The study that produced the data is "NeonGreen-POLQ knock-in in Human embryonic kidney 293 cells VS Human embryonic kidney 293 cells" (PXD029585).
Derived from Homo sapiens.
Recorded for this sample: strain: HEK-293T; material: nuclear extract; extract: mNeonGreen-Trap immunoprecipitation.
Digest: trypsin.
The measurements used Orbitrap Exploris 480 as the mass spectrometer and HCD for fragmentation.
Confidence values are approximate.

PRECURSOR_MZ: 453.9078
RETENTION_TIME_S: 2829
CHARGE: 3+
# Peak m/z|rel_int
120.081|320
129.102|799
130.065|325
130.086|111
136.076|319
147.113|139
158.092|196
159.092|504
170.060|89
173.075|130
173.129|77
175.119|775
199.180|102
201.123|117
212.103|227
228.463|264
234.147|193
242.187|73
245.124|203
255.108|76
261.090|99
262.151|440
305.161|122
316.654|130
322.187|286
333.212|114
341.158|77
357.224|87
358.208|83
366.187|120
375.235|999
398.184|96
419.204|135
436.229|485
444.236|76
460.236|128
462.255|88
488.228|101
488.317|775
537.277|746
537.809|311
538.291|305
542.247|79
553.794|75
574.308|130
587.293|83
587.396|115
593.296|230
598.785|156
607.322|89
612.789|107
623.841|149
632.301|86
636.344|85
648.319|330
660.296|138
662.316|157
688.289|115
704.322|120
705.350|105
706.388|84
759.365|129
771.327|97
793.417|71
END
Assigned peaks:
ion	m/z
y1-H2O	129.102
y1-NH3	130.086
y1	147.113
W immonium	159.092
y2	234.147
b2	242.187
y3	333.212
y4	462.255
y5	593.296
b10-NH3^2+	598.785
y6-NH3	704.322
Top candidate: KLPNWQMEVSK
Confidence: 0.90
Calculated mass: 1358.7017 Da
Precursor mass error: -0.1 ppm
Share of listed intensity explained: 19%
Backbone bonds with an ion: 6 of 10
Measured neutral mass: 1358.702 Da
Order taken from the database: K1-L2, P3-Q6